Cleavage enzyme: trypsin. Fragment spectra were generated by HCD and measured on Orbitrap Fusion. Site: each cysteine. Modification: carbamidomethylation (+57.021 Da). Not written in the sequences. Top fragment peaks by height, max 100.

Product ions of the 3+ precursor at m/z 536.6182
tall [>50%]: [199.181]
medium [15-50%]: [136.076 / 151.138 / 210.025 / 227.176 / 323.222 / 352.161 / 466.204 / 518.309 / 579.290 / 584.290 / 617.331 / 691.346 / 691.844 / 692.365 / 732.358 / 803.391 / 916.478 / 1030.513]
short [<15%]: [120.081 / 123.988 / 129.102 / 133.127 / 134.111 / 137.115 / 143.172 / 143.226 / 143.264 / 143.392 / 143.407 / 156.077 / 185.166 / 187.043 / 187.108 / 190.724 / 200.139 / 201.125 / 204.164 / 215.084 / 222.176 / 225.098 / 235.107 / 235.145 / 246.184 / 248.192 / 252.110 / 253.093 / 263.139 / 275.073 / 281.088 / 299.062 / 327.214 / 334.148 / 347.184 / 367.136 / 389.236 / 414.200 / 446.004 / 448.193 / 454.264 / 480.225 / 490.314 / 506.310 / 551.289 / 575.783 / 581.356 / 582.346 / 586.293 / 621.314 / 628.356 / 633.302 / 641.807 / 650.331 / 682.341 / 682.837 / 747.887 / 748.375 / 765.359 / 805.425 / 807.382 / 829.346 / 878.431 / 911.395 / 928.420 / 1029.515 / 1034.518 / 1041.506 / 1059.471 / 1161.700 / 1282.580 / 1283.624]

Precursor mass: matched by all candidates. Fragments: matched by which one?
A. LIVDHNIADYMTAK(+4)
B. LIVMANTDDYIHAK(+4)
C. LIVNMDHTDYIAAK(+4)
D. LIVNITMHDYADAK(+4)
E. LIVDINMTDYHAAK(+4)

A - LIVDHNIADYMTAK(+4). Series b and y, matched ions: 16 for A, 7 for B, 7 for C, 7 for D and 8 for E.

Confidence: 99%
Peak labels:
199.181 → a2
803.391 → y7
466.204 → int. VDHN
584.290 → y10 2+
1030.513 → y9
691.844 → y12 2+ 13C
692.365 → b6
352.161 → int. VDH
136.076 → imm. Y
227.176 → b2
732.358 → y6
617.331 → y5
323.222 → y3
916.478 → y8
151.138 → y1
691.346 → y12 2+
253.093 → int. DH
222.176 → y2
682.837 → y12-NH3 2+
454.264 → y4
133.127 → y1-H2O
641.807 → y11 2+
367.136 → int. DHN
682.341 → y12-H2O 2+
252.110 → int. HN
633.302 → y11-NH3 2+
747.887 → y13 2+
575.783 → y10-NH3 2+
225.098 → int. DH-CO
1282.580 → y11
134.111 → y1-NH3
204.164 → y2-H2O
414.200 → int. NIAD